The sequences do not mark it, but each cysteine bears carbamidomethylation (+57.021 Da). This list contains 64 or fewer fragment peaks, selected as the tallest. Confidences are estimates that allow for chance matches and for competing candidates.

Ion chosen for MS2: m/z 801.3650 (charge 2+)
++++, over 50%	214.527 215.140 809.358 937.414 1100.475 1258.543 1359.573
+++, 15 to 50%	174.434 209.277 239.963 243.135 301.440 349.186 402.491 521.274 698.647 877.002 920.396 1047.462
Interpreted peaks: {"349.186": "y3", "521.274": "y5", "809.358": "y7", "937.414": "y8", "1100.475": "y9", "1258.543": "y11", "1359.573": "y12", "243.135": "b2", "920.396": "y8-NH3", "215.140": "a2"}
Peptide candidates:
1. EITGTYQCQATSSR (confidence 99%)
Modifications: only the fixed ones; Chemical formula: C64H104N20O26S; Bond coverage: 7 of 13; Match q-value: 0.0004; Order not fixed by the main ion series: E1-I2, G4-T5, C8-Q9, A10-T11, S12-R14

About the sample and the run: The analysed material came from Sus scrofa domesticus. Digestion enzyme: trypsin. Run on Q Exactive HF, fragmented with HCD.